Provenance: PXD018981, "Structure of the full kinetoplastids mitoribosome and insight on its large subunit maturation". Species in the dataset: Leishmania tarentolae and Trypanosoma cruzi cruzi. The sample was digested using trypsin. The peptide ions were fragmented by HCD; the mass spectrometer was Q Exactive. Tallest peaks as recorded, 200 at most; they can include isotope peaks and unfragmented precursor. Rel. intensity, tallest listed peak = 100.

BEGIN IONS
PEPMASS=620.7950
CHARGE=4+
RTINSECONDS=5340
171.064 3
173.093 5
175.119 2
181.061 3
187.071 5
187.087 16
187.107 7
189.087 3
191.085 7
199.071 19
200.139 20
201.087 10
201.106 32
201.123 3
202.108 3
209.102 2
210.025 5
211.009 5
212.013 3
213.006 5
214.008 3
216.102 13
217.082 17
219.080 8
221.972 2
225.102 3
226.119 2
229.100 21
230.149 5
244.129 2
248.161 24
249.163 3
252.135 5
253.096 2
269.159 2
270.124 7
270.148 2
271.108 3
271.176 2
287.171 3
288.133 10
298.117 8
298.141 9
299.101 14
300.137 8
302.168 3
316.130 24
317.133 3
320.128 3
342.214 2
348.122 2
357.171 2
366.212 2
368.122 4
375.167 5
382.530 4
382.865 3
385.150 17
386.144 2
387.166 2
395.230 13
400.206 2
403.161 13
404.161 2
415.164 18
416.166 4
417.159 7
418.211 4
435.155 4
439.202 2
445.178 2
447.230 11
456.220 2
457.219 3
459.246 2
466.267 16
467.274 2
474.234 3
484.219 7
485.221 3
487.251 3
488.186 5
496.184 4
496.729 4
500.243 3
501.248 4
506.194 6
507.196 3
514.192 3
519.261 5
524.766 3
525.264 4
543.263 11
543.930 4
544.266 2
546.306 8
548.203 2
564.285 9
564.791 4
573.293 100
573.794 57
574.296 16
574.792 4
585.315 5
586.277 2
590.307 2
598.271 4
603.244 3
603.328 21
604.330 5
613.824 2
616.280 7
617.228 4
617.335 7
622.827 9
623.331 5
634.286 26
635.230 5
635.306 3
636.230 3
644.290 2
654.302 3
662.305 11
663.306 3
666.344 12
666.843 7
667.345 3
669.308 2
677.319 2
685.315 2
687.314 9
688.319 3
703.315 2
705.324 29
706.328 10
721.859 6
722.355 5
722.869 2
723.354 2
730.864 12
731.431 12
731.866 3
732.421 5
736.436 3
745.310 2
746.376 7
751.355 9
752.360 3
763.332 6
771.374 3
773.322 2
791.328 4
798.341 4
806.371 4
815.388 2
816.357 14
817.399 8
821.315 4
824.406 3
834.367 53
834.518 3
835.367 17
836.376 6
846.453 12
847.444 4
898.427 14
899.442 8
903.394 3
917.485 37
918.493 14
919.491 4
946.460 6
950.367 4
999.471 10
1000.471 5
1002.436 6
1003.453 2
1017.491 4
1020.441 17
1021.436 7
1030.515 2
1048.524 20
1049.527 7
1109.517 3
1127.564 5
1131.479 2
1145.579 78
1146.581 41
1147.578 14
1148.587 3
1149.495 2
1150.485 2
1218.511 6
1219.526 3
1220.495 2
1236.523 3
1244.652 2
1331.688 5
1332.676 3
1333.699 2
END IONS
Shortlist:
- AKSMTDAEWESVPMADKHAFTK (99%)
Modified residues: none | Formula: C108H166N28O35S2 | Theoretical neutral mass: 2479.1512 Da | Explained intensity: 73% | Backbone bonds with an ion: 19 of 21 | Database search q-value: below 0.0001 | Order not fixed by the main ion series: A1-K2, T21-K22
Fragment ions: 173.093 [AE-CO internal], 187.071 [DA internal], 187.107 [SV internal], 189.087 [TD-CO internal], 191.085 [SM-CO internal], 199.071 [TD-H2O internal], 200.139 [b2], 201.087 [AE internal], 201.106 [PM-CO internal], 202.108 [PM-CO internal iso1], 209.102 [HA internal], 217.082 [TD internal], 219.080 [SM internal], 229.100 [PM internal], 230.149 [y2-H2O], 244.129 [DK internal], 248.161 [y2], 249.163 [y2 iso1], 269.159 [b3-H2O], 270.148 [b3-NH3], 287.171 [b3], 288.133 [EW-CO internal], 298.117 [EW-H2O internal], 300.137 [PMA internal], 302.168 [y5^2], 316.130 [EW internal], 317.133 [EW internal iso1], 320.128 [SMT internal], 348.122 [MTD internal], 366.212 [y6^2], 382.530 [y10^3], 382.865 [y10^3 iso1], 385.150 [WES-H2O internal], 387.166 [AEW internal], 395.230 [y3], 400.206 [b4-H2O], 403.161 [WES internal], 404.161 [WES internal iso1], 415.164 [PMAD internal], 416.166 [PMAD internal iso1], 417.159 [TDAE internal], 418.211 [b4], 435.155 [SMTD internal], 457.219 [HAFT internal], 459.246 [y8^2], 466.267 [y4], 467.274 [y4 iso1], 501.248 [b5-H2O], 519.261 [b5], 524.766 [y9^2], 543.263 [PMADK internal], 544.266 [PMADK internal iso1], 564.285 [y10-H2O^2], 564.791 [y10-H2O^2 iso1], 573.293 [y10^2], 573.794 [y10^2 iso1], 574.296 [y10^2 iso2], 574.792 [y10^2 iso3], 585.315 [y5-H2O], 603.328 [y5], 604.330 [y5 iso1], 613.824 [y11-H2O^2], 616.280 [b6-H2O], 622.827 [y11^2], 623.331 [y11^2 iso1], 634.286 [b6], 666.344 [y12^2], 666.843 [y12^2 iso1], 667.345 [y12^2 iso2], 687.314 [b7-H2O], 688.319 [b7-H2O iso1], 705.324 [b7], 706.328 [b7 iso1], 721.859 [y13-H2O^2], 722.355 [y13-H2O^2 iso1], 730.864 [y13^2], 806.371 [a8], 815.388 [y14-NH3^2], 816.357 [b8-H2O], 834.367 [b8], 835.367 [b8 iso1], 836.376 [b8 iso2], 846.453 [y7], 917.485 [y8], 918.493 [y8 iso1], 919.491 [y8 iso2], 1002.436 [b9-H2O], 1020.441 [b9], 1021.436 [b9 iso1], 1030.515 [y9-H2O], 1048.524 [y9], 1049.527 [y9 iso1], 1127.564 [y10-H2O], 1131.479 [b10-H2O], 1145.579 [y10], 1146.581 [y10 iso1], 1147.578 [y10 iso2], 1148.587 [y10 iso3], 1149.495 [b10], 1218.511 [b11-H2O], 1236.523 [b11], 1244.652 [y11], 1331.688 [y12]